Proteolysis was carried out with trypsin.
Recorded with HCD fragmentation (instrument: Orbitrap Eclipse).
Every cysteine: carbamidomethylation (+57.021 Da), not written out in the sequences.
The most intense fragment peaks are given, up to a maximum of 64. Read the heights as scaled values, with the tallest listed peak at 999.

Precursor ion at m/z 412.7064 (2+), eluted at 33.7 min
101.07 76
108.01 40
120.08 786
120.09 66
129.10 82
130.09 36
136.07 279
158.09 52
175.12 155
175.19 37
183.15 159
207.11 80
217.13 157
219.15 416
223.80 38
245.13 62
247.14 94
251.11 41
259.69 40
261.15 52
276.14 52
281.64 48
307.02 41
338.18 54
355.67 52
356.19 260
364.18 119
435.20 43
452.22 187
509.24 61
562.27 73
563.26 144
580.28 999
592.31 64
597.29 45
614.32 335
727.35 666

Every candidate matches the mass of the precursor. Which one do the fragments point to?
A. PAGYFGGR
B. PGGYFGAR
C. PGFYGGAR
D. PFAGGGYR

(D)
Matched b and y ions per candidate: 3 for A, 3 for B, 3 for C and 8 for D.

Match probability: 99%
Fragment assignments: F immonium (120.08); Y immonium (136.07); y1-NH3 (158.09); y1 (175.12); a2 (217.13); b2 (245.13); internal FAG (276.14); y2 (338.18); y7-NH3^2 (355.67); y7^2 (364.18); y4-NH3 (435.20); y4 (452.22); y5 (509.24); y6-NH3 (563.26); y6 (580.28); y7 (727.35)